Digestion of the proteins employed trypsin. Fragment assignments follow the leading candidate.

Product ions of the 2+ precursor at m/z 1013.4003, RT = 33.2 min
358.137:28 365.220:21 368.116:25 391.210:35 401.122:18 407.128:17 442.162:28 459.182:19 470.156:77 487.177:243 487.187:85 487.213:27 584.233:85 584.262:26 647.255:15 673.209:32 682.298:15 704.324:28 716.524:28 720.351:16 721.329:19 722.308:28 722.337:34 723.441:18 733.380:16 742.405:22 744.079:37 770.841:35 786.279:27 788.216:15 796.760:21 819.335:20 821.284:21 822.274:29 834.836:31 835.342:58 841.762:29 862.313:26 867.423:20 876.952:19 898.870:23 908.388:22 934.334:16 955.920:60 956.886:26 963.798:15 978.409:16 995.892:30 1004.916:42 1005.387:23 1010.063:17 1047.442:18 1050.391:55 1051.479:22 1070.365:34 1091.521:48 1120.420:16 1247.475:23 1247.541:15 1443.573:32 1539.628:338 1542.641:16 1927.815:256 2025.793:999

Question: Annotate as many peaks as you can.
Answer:
673.209 → y_5
1539.628 → y_13
834.836 → y_14(2+) +E
898.870 → y_15(2+) +Q
358.137 → b_3 +NDQ
487.177 → b_4 +E
584.233 → b_5 +P
978.409 → b_9
722.308 → y_6-98
1247.541 → y_11-98
721.329 → y_13-98(2+)
470.156 → b_4-17
459.182 → a_4
2025.793 → prec
835.342 → y_14(2+) iso1

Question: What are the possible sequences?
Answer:
1. NDQEPPPEALDFS(ph)DDEK 99%

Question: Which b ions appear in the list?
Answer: b3, b4, b5 and b9.